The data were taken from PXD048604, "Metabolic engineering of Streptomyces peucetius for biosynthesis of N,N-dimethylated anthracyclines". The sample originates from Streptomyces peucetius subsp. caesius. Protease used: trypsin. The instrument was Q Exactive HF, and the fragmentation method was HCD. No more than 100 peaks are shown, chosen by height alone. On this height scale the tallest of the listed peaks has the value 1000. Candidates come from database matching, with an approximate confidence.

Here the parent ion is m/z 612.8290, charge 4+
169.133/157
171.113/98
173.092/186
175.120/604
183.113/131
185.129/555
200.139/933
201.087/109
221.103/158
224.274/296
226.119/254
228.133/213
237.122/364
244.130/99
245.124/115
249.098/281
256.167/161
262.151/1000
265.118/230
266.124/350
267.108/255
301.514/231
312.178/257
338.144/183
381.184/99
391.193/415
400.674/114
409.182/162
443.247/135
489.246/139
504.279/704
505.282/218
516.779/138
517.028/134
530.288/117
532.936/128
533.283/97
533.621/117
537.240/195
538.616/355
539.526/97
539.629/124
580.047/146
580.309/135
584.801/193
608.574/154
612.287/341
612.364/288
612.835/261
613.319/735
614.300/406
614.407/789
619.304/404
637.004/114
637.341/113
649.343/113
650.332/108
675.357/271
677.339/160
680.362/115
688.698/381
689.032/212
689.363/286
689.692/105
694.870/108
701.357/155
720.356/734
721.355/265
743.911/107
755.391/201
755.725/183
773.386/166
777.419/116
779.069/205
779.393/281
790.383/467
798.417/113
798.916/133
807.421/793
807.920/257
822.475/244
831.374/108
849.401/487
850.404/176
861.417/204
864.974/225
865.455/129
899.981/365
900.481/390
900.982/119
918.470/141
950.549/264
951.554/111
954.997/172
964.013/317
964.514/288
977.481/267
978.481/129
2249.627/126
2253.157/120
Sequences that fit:
- IAAEHQAAVRPVLDKETDLESR 0.99
Chemical formula: C104H174N32O36
Mass error: +4.1 ppm
Taxon: Streptomyces peucetius
Neutral mass: 2447.287 Da
Peak annotations:
171.11 int(AV)
173.09 int(AE-CO)
175.12 y1
185.13 b2
201.09 int(AE)
244.13 y4-NH3^2
245.12 y2-NH3
249.10 int(EH-H2O)
256.17 b3
262.15 y2
266.12 int(HQ)
267.11 int(EH)
338.14 int(AEH)
391.19 y3
409.18 int(AAEH)
489.25 y8^2
504.28 y4
505.28 y4 13C
608.57 prec-NH3^4
619.30 y5
650.33 b6
688.70 y18^3
689.03 y18^3 13C
689.36 y18^3 13C2
689.69 y18^3 13C3
701.36 y12^2
720.36 y6
721.36 y6 13C
755.39 y20^3
755.73 y20^3 13C
779.07 y21^3
831.37 y7-H2O
849.40 y7
850.40 y7 13C
864.97 b16^2
899.98 y16^2
900.48 y16^2 13C
900.98 y16^2 13C2
955.00 y17-H2O^2
964.01 y17^2
964.51 y17^2 13C
977.48 y8
978.48 y8 13C